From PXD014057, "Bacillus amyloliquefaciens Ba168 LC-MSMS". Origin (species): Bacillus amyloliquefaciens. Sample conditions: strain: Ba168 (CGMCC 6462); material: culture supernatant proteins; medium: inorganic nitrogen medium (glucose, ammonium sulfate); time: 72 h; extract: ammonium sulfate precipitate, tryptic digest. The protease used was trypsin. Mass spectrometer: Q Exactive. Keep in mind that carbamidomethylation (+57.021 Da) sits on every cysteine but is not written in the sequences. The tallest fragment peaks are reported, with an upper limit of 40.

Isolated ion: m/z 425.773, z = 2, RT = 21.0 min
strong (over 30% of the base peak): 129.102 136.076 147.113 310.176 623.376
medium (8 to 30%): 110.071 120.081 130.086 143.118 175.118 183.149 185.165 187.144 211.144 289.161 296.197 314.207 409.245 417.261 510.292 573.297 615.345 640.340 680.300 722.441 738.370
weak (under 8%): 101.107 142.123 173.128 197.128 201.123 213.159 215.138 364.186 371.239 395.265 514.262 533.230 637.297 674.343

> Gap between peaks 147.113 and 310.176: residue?
A difference of 163.063 is observed; it matches tyrosine (Y), residue mass 163.063.

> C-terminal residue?
That is lysine (K).

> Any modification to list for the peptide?
The answer is no.

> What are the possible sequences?
KVITVYK
Confidence: 99%

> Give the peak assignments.
147.11 y1 | 310.18 y2 | 409.25 y3 | 510.29 y4 | 623.38 y5 | 722.44 y6 | 129.10 y1-H2O | 130.09 y1-NH3 | 211.14 b2-NH3 | 101.11 a1 | 417.26 parent-NH3^2+ | 296.20 int(VIT-H2O) | 314.21 int(VIT) | 364.19 int(TVY) | 136.08 imm(Y)

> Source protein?
RlpA-like double-psi beta-barrel domain-containing protein (PV946_18815, A0AAP3YI25), residues 80 to 86 (shared; other genes: 1).